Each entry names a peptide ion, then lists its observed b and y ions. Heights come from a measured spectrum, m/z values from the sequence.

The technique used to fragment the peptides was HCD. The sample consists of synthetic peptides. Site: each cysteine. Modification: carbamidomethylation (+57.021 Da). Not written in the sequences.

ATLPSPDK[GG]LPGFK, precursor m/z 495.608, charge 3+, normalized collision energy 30
pico 147.11 intens. 6 (y1)
pico 173.09 intens. 18 (b2)
pico 224.63 intens. 4 (y4++)
pico 294.18 intens. 4 (y2)
pico 351.20 intens. 5 (y3)
pico 402.24 intens. 1 (y6++)
pico 448.26 intens. 50 (y4)
pico 459.76 intens. 1 (y7++)
pico 508.28 intens. 69 (y8++)
pico 551.80 intens. 17 (y9++)
pico 561.34 intens. 9 (y5)
pico 600.32 intens. 100 (y10++)
pico 656.87 intens. 26 (y11++)
pico 803.48 intens. 5 (y6)
pico 918.50 intens. 4 (y7)
pico 924.48 intens. 1 (b8)
pico 1015.56 intens. 27 (y8)
pico 1102.59 intens. 11 (y9)
pico 1199.64 intens. 3 (y10)

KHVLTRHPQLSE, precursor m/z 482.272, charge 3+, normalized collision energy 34
pico 148.06 intens. 67 (y1)
pico 235.09 intens. 74 (y2)
pico 266.16 intens. 11 (b2)
pico 348.18 intens. 2 (y3)
pico 365.23 intens. 9 (b3)
pico 368.23 intens. 3 (b6++)
pico 436.76 intens. 33 (b7++)
pico 478.31 intens. 3 (b4)
pico 549.32 intens. 100 (b9++)
pico 573.29 intens. 11 (y5)
pico 579.36 intens. 4 (b5)
pico 590.33 intens. 8 (y10++)
pico 605.86 intens. 26 (b10++)
pico 649.38 intens. 13 (b11++)
pico 658.86 intens. 16 (y11++)
pico 735.46 intens. 5 (b6)
pico 872.52 intens. 9 (b7)
pico 967.50 intens. 2 (y8)
pico 1080.58 intens. 8 (y9)
pico 1179.65 intens. 2 (y10)

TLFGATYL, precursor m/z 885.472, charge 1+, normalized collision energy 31
pico 215.14 intens. 100 (b2)
pico 295.17 intens. 76 (y2)
pico 362.21 intens. 27 (b3)
pico 396.21 intens. 18 (y3)
pico 419.23 intens. 40 (b4)
pico 490.27 intens. 31 (b5)
pico 591.31 intens. 21 (b6)
pico 671.34 intens. 15 (y6)
pico 754.38 intens. 10 (b7)

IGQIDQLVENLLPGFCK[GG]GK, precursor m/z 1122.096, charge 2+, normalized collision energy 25
pico 299.17 intens. 5 (b3)
pico 527.28 intens. 4 (b5)
pico 606.30 intens. 5 (y4)
pico 655.34 intens. 6 (b6)
pico 768.43 intens. 8 (b7)
pico 867.49 intens. 7 (b8)
pico 907.45 intens. 100 (y7)
pico 996.54 intens. 5 (b9)
pico 1020.53 intens. 24 (y8)
pico 1065.55 intens. 3 (y18++)
pico 1110.58 intens. 5 (b10)
pico 1133.61 intens. 7 (y9)
pico 1223.66 intens. 21 (b11)
pico 1247.66 intens. 8 (y10)
pico 1336.75 intens. 29 (b12)
pico 1376.70 intens. 17 (y11)
pico 1475.77 intens. 9 (y12)
pico 1588.85 intens. 4 (y13)

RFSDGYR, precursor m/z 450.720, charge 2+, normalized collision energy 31
pico 175.12 intens. 44 (y1)
pico 395.20 intens. 100 (y3)
pico 506.24 intens. 65 (b4)
pico 563.26 intens. 47 (b5)
pico 597.26 intens. 13 (y5)
pico 726.32 intens. 17 (b6)
pico 744.33 intens. 50 (y6)

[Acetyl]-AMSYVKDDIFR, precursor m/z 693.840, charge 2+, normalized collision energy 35
pico 175.12 intens. 82 (y1)
pico 322.19 intens. 11 (y2)
pico 332.13 intens. 90 (b3)
pico 397.21 intens. 13 (y6++)
pico 435.27 intens. 53 (y3)
pico 446.75 intens. 9 (y7++)
pico 495.19 intens. 12 (b4)
pico 528.28 intens. 14 (y8++)
pico 550.30 intens. 45 (y4)
pico 637.32 intens. 16 (y10++)
pico 665.33 intens. 54 (y5)
pico 793.42 intens. 100 (y6)
pico 892.49 intens. 71 (y7)
pico 952.41 intens. 5 (b8)
pico 1055.55 intens. 72 (y8)

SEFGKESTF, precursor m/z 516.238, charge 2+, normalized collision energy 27
pico 166.09 intens. 24 (y1)
pico 217.08 intens. 66 (b2)
pico 267.13 intens. 5 (y2)
pico 364.15 intens. 3 (b3)
pico 408.20 intens. 18 (y7++)
pico 483.21 intens. 1 (y4)
pico 549.27 intens. 6 (b5)
pico 611.30 intens. 5 (y5)
pico 668.33 intens. 35 (y6)
pico 678.31 intens. 3 (b6)
pico 765.34 intens. 4 (b7)
pico 815.39 intens. 100 (y7)
pico 866.39 intens. 9 (b8)